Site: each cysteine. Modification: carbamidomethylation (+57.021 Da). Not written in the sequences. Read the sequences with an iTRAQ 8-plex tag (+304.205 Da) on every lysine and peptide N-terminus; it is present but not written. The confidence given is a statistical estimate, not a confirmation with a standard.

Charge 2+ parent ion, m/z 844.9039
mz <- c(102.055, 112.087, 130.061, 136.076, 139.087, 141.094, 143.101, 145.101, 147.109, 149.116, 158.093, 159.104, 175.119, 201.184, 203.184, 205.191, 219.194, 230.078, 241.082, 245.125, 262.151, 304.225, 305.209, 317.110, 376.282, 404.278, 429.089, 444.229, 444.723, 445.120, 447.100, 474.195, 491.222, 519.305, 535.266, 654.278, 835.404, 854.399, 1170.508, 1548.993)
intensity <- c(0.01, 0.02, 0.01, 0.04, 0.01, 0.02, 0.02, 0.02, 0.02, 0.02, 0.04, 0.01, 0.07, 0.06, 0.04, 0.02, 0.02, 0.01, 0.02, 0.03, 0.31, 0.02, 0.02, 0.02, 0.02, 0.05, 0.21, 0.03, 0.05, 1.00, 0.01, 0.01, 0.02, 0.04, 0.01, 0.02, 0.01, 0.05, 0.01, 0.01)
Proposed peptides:
1) VDSNDSLYGGDSR [99%]
Molecular formula: C62[13C]7H109N20[15N]O28; Precursor error: -1.4 ppm; Cleavages seen: 7 of 12; Measured neutral mass: 1687.793 Da
What each peak is: 175.119 y1, 262.151 y2, 491.222 y5, 654.278 y6, 854.399 y8, 1170.508 y11, 404.278 b1, 519.305 b2, 835.404 b5, 158.093 y1-NH3, 245.125 y2-NH3, 474.195 y5-NH3, 376.282 a1, 230.078 int GGD, 317.110 int DSN, 112.087 imm(R-NH3), 136.076 imm(Y), 305.209 whole tag

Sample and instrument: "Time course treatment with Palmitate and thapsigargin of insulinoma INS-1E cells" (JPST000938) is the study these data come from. Sample species: Rattus rattus. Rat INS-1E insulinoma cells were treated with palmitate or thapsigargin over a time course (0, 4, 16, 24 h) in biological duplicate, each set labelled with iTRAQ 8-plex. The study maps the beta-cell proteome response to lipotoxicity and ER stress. Conditions of this sample: material: INS-1E insulinoma cells; strain: INS-1E. Cleaved with trypsin. Fragment spectra were generated by HCD and measured on LTQ Orbitrap Velos.